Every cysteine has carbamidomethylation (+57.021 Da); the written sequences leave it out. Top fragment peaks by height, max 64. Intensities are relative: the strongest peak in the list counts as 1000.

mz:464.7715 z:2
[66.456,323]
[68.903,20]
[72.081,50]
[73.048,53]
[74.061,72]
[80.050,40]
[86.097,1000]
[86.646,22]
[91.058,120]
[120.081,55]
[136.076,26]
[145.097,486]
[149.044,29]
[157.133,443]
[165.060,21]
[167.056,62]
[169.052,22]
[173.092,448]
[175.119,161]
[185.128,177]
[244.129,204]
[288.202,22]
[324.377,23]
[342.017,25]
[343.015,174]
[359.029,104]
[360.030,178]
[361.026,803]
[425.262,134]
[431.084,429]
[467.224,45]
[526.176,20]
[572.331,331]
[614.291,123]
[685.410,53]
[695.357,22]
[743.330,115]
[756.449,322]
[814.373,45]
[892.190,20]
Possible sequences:
#1 TAAIFHLR [firm]
Molecular formula: C43H69N13O10
Calculated monoisotopic mass: 927.5290 Da
Precursor error: -0.6 ppm
Bonds covered: 6 of 7
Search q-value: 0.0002
Neutral mass: 927.528 Da
Residues the ladder does not order: T1-A2
Matched peaks:
86.10	imm(L/I)
145.10	a2
173.09	b2
157.13	internal-AI-CO
572.33	y4
756.45	y6
244.13	b3
185.13	internal-AI
175.12	y1
425.26	y3
74.06	a1
120.08	imm(F)
685.41	y5
288.20	y2

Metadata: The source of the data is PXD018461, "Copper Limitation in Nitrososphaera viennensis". The sample under study is from Nitrososphaera viennensis EN76. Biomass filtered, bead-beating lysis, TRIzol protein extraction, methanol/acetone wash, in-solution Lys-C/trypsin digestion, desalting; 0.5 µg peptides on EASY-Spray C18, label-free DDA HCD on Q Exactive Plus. Sample conditions: strain: EN76; material: cells; treatment: copper limitation (TETA chelator); time: 13 days; extract: TRIzol protein extract. enzyme=trypsin. Spectra were acquired on Q Exactive Plus. Fragments with a clear isotope pattern were recalculated as singly charged ions.